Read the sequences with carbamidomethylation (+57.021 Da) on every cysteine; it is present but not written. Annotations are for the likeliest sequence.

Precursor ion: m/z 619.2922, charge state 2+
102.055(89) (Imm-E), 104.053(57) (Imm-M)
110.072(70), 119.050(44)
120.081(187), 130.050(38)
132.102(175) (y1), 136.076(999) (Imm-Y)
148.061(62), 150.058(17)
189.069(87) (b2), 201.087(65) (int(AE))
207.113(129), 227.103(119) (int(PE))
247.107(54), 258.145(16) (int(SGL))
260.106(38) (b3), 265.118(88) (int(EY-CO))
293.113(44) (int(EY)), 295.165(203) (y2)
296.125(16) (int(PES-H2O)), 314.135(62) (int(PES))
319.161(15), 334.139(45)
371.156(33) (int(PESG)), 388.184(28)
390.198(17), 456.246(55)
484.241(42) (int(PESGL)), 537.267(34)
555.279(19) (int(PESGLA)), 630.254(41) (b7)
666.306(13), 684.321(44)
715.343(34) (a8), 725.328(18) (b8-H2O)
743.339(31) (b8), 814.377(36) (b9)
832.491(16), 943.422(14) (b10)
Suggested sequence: MGAPESGLAEYL 99%
Mods: none | Calculated mass: 1236.5696 Da | Backbone bonds with an ion: 7 of 11 | Protein: Ferritin heavy chain (FTH1, P02794) | Position in protein: 159-170 | Stretches of unproven order: M1-G2, P4-G7

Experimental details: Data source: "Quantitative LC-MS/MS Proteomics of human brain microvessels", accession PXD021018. Sample origin: Homo sapiens. Label-free quantitative proteomics of microvessels isolated from human brain samples to measure drug-metabolizing enzymes, transporters and other proteins for use in physiologically based pharmacokinetic models. The samples are individual donor brains. Conditions of this sample: material: brain microvessels; extract: tryptic peptides (FASP). Proteins were subjected to digestion with trypsin. The instrument in this experiment was Q Exactive HF; ions were fragmented by HCD.